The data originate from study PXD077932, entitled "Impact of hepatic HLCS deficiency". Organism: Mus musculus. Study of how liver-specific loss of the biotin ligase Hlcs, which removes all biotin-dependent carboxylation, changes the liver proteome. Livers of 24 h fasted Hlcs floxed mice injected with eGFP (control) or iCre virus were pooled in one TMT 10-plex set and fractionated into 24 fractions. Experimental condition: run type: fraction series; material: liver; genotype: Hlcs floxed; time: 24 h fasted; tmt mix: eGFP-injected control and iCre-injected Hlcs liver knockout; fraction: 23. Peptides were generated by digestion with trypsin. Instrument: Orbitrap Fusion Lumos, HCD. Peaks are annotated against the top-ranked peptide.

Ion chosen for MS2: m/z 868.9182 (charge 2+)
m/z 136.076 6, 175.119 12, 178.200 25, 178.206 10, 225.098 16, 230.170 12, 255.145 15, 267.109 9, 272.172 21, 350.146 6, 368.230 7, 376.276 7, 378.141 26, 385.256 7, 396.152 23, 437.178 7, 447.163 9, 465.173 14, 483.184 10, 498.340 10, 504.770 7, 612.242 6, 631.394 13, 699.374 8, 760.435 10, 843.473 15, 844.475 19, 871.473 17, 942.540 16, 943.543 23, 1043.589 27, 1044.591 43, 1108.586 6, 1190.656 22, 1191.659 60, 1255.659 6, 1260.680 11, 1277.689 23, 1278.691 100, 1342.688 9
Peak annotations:
175.119  y1
272.172  y2
385.256  y3
631.394  y5
760.435  y6
396.152  b3
483.184  b4
255.145  y2-17
368.230  y3-17
843.473  y7-64
942.540  y8-64
1043.589  y9-64
1190.656  y10-64
1277.689  y11-64
378.141  b3-18
465.173  b4-18
612.242  b5-18
Match: EEHSFTVM[Oxidation]EFVLPR
Estimated confidence: 99%
PTMs: oxidation on M8
Monoisotopic mass: 1735.8240 Da
Mass error: -1.2 ppm
Intensity explained: 38%
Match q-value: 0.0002
Precursor neutral mass: 1735.822 Da